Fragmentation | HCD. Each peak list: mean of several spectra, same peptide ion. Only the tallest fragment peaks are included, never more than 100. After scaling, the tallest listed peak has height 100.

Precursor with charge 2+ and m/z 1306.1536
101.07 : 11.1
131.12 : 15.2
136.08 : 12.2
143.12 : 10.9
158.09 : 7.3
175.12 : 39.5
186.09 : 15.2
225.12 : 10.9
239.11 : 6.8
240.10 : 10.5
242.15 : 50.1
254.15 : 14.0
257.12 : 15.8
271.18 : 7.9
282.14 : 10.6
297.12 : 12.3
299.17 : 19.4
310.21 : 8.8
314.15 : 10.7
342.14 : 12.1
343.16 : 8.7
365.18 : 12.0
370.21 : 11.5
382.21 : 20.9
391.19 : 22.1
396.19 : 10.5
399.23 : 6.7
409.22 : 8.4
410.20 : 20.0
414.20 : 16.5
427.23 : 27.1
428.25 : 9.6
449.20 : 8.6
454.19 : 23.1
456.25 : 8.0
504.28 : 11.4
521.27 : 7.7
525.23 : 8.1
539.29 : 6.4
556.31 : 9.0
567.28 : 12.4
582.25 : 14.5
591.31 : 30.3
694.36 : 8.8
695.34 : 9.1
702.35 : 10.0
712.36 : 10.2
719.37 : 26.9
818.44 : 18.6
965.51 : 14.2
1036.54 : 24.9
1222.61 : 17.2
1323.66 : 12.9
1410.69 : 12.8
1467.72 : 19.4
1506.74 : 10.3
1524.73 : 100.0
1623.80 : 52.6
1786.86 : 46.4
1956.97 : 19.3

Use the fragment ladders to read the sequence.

The neutral mass of the precursor (m/z 1306.1536, 2+) is 2610.293 Da.

y series, read from the C-terminus, beginning at water plus a proton (19.018):
y1 175.12: +156.10 = R
y3 391.19: +216.07 = a gap consistent with D + T, or E + S
y4 504.28: +113.09 = L/I
y5 591.31: +87.03 = S
y6 719.37: +128.06 = Q
y7 818.44: +99.07 = V
y8 965.51: +147.07 = F
y9 1036.54: +71.03 = A
y? 1222.61: +186.07 = a gap consistent with W, or A + D, or E + G
y? 1323.66: +101.05 = T
y? 1410.69: +87.03 = S
y? 1467.72: +57.03 = G
y? 1524.73: +57.01 = G
y? 1623.80: +99.07 = V
y? 1786.86: +163.06 = Y
y? 1956.97: +170.11 = a gap consistent with A + V, or G + L/I
From the last y ion to the intact peptide (MH+): 654.33 = a stretch of undetermined residues

The b ladder begins at 1.007 (a proton) and is read from the N-terminus:
b2 242.15: +241.14 = a gap consistent with L/I + Q
b3 370.21: +128.06 = Q
b4 427.23: +57.02 = G
b? 712.36: +285.13 = a gap consistent with E + R, or V + W

Joining the ladders at b 427.23 and y 1956.97: 228.11 = a gap consistent with D + L/I, or E + V, or M + P
Joining the ladders at b 712.36 and y 1956.97: 57.02 = G
Joining the ladders at b 712.36 and y 1786.86: 113.09 = L/I

From these steps alone: {241.14}QG{228.11}GLYVGGST{186.07}AFVQSL{216.07}R. I and L are not distinguished.

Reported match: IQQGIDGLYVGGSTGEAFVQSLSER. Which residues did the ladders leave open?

IQ weighs 241.143, for the gap of 241.14.
ID weighs 228.111, for the gap of 228.11.
GE weighs 186.064, for the gap of 186.07.
SE weighs 216.075, for the gap of 216.07.
Total: 2610.293 Da calculated, 2610.293 Da from the precursor.

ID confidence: 99%
Fragment matches: 1524.73 y15 | 1623.80 y16 | 242.15 b2 | 1786.86 y17 | 175.12 y1 | 591.31 y5 | 427.23 b4 | 719.37 y6 | 1036.54 y9 | 391.19 y3 | 410.20 b4-NH3 | 1467.72 y14 | 299.17 internal QGI | 1956.97 y19 | 818.44 y7 | 1222.61 y11 | 414.20 internal QGID | 257.12 internal QQ | 186.09 internal QG | 965.51 y8 | 1323.66 y12 | 1410.69 y13 | 136.08 immonium Y | 370.21 b3 | 504.28 y4 | 101.07 immonium Q | 225.12 b2-NH3 | 314.15 internal QQG | 712.36 b7 | 702.35 y6-NH3 | 428.25 internal VQSL | 695.34 b7-NH3 | 694.36 b7-H2O | 343.16 internal GIDG | 449.20 internal DGLY | 409.22 b4-H2O | 158.09 y1-NH3 | 399.23 a4